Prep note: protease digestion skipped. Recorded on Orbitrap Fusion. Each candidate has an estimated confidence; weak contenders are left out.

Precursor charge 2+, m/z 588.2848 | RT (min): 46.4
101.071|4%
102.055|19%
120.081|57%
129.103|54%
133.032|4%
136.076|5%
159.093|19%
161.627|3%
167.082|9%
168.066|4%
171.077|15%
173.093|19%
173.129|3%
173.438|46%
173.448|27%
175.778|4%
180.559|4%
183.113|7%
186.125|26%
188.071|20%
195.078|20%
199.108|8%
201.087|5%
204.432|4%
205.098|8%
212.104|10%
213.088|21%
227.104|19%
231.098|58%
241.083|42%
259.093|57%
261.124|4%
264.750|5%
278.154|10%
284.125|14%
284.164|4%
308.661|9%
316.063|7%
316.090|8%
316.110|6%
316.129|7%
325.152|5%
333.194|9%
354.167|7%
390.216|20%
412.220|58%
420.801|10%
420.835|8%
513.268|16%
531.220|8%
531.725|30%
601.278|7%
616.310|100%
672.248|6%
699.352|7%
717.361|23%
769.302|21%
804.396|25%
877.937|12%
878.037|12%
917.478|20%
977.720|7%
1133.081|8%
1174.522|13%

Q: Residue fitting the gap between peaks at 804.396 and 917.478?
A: It works out to 113.082, which fits leucine or isoleucine (L/I) (residue mass 113.084).

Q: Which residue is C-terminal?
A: That is tryptophan (W).

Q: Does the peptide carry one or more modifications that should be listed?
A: No modification to report.

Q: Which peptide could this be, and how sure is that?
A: EELSTPEGKW
Estimated confidence: very strong

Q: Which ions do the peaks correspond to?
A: a1 = 102.055 | immonium W = 159.093 | y1 = 205.098 | a2 = 231.098 | b2-18 = 241.083 | b2 = 259.093 | internal-PEG = 284.125 | y5(2+) = 308.661 | y2 = 333.194 | b3-18 = 354.167 | y3 = 390.216 | internal-PEGK = 412.220 | y5 = 616.310 | y6-18 = 699.352 | y6 = 717.361 | y7 = 804.396 | y8 = 917.478

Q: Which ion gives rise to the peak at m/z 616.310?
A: m/z 616.310 corresponds to y5, i.e. the last 5 residues (PEGKW), charge 1+.